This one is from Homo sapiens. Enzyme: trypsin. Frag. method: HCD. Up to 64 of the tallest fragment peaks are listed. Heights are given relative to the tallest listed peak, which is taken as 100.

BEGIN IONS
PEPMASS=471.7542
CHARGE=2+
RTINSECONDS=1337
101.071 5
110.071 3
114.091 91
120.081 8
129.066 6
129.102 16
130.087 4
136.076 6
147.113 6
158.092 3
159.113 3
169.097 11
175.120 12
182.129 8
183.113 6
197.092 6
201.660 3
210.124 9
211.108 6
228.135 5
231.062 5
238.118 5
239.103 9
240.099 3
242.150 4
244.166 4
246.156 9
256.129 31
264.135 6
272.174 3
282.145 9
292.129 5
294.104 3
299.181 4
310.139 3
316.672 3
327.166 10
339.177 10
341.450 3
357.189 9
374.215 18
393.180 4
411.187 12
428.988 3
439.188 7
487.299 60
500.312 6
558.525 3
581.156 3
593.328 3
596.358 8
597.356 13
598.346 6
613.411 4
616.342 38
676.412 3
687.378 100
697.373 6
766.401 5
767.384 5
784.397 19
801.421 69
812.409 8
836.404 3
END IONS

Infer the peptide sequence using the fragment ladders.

Precursor m/z = 471.7542, charge = 2+, neutral mass = 941.494 Da.

y series (read from the C-terminus; start 19.018, water plus a proton):
y1 175.120: +156.102 = R
y2 246.156: +71.036 = A
y3 374.215: +128.059 = Q
y4 487.299: +113.084 = L/I
y5 616.342: +129.043 = E
y6 687.378: +71.036 = A
y7 801.421: +114.043 = N
Gap from the last y ion to MH+: 141.08 = V with the terminal +42.01

The b series goes from the N-terminus, and its starting value is a proton (1.007):
b? 256.129: +255.122 = unidentified residues
b? 327.166: +71.037 = A

Match = (ac)-VNAELQAR, mass (calc.) = 941.493 Da. The masses do not tell L from I, so that choice is not read from the ladders.

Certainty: 0.99
Identified fragments: 175.12 (y1 +R), 246.16 (y2 +A), 374.22 (y3 +Q), 487.30 (y4 +L), 616.34 (y5 +E), 687.38 (y6 +A), 801.42 (y7 +N), 256.13 (b2 +(ac)-VN), 327.17 (b3 +A), 158.09 (y1-NH3), 357.19 (y3-NH3), 784.40 (y7-NH3), 238.12 (b2-H2O), 239.10 (b2-NH3), 310.14 (b3-NH3), 439.19 (b4-NH3), 114.09 (a1), 228.14 (a2), 242.15 (internal-LQ), 101.07 (imm(Q))